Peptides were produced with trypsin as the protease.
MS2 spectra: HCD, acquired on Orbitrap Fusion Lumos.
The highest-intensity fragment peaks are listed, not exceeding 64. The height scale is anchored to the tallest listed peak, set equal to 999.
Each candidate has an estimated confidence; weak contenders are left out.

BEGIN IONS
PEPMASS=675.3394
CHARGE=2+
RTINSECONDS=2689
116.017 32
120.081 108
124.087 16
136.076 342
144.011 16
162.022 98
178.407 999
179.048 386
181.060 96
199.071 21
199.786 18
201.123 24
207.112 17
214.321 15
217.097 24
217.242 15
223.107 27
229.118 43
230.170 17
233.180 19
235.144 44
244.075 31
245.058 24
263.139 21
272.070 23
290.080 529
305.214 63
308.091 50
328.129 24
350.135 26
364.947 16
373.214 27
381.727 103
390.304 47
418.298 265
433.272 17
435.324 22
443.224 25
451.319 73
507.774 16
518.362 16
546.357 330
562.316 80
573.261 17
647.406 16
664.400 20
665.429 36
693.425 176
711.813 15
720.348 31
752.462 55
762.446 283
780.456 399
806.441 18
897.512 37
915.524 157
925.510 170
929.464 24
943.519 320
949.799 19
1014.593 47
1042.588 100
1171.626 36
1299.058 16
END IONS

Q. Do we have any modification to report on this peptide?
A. Yes - a TMTpro tag on the N-terminus and carbamidomethylation on C8.

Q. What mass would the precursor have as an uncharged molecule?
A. The calculation (m/z − 1.00728) × 2 returns 1348.664 Da.

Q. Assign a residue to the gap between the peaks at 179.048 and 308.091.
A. gap=129.043; residue=glutamate (E); residue mass=129.043

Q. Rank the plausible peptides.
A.
1. (+304.21)-LQFSYVEC(+57.02), 99%

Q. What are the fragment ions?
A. y2-H2O (290.080) | b4 (780.456) | y1 (179.048) | Y immonium (136.076) | b2 (546.357) | b5 (943.519) | b4-H2O (762.446) | b1 (418.298) | b3 (693.425) | b5-H2O (925.510) | a5 (915.524) | F immonium (120.081) | b6 (1042.588) | tag ion (305.214) | a4 (752.462) | y2 (308.091) | a1 (390.304) | a6 (1014.593) | internal YV-CO (235.144) | internal VE (229.118) | a3 (665.429) | b7 (1171.626) | internal VE-CO (201.123) | internal YV (263.139) | a2 (518.362)

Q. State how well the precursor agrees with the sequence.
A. Calculated m/z 675.3402 implies an error of -1.1 ppm.